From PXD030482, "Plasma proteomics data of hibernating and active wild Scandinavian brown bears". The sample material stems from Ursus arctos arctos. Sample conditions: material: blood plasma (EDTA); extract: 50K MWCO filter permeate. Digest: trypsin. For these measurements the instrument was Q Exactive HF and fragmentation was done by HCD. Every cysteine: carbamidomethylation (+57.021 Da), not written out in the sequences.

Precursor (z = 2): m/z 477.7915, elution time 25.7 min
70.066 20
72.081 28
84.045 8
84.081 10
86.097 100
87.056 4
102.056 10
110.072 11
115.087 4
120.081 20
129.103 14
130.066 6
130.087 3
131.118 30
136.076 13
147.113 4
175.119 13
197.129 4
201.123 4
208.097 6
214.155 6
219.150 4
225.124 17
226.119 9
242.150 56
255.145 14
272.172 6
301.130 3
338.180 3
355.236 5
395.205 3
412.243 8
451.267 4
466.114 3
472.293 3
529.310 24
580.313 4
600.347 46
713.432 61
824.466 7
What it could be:
1. LQIAGSLPR [99%]
Formula: C42H75N13O12
Monoisotopic mass: 953.5658 Da
Mass error: +2.8 ppm
Share of listed intensity explained: 66%
Cleavages seen: 6 of 8
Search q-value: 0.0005
Neutral mass: 953.568 Da
Matched peaks: 175.119 = y1+, 272.172 = y2+, 472.293 = y4+, 529.310 = y5+, 600.347 = y6+, 713.432 = y7+, 242.150 = b2+, 355.236 = b3+, 255.145 = y2-NH3+, 824.466 = y8-NH3+, 412.243 = y8-H2O++, 225.124 = b2-NH3+, 214.155 = a2+, 201.123 = int(SL), 70.066 = imm(P), 84.045 = imm(Q-NH3), 86.097 = imm(L/I)